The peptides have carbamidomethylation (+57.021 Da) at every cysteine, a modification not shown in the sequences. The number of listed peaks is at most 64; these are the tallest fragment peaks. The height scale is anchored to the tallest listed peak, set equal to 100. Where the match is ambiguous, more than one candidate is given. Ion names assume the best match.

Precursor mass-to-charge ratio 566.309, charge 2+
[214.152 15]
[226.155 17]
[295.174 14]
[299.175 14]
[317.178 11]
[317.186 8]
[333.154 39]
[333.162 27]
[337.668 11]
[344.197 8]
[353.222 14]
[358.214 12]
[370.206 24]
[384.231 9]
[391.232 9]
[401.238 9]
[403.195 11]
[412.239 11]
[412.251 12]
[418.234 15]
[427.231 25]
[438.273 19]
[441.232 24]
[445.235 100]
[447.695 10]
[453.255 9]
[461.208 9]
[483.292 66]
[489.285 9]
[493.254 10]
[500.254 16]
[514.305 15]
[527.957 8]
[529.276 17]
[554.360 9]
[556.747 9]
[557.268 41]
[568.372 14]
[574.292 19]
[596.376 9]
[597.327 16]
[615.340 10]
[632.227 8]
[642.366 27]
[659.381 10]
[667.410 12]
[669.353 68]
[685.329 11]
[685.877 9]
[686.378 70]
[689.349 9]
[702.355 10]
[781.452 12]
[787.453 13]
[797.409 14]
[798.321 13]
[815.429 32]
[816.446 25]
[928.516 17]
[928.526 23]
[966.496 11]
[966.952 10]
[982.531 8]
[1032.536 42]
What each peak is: 317.178 (y3+ +IAN) | 445.235 (y4+ +Q) | 615.340 (y6+ +GI) | 686.378 (y7+ +A) | 333.154 (b3+ +AFN) | 574.292 (b6+ +LAG) | 815.429 (b8+ +IQ) | 928.526 (b9+ +I) | 669.353 (y7-NH3+) | 500.254 (b5-NH3+) | 557.268 (b6-NH3+) | 797.409 (b8-H2O+) | 982.531 (b10-NH3+) | 370.206 (AGIQ internal) | 412.251 (GIQI internal)
Proposed peptides:
#1 AFNLAGIQIAN: 99%
Molecular formula: C51H82N14O15 | Intensity explained: 40% | Bonds covered: 7 of 10 | Taxon: Akkermansia muciniphila | Neutral mass: 1130.603 Da | Order not shown by the fragments: A1-N3, A10-N11

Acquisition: The sample material stems from Akkermansia muciniphila ATCC BAA-835. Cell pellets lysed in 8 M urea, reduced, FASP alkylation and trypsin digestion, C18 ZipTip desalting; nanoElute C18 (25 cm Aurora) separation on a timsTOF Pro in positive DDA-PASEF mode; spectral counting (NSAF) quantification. The sample: strain: ATCC BAA-835; treatment: monoculture; medium: BHI base medium; material: cell pellet; time: 24 h. Proteins were proteolysed with trypsin. Instrument = timsTOF Pro.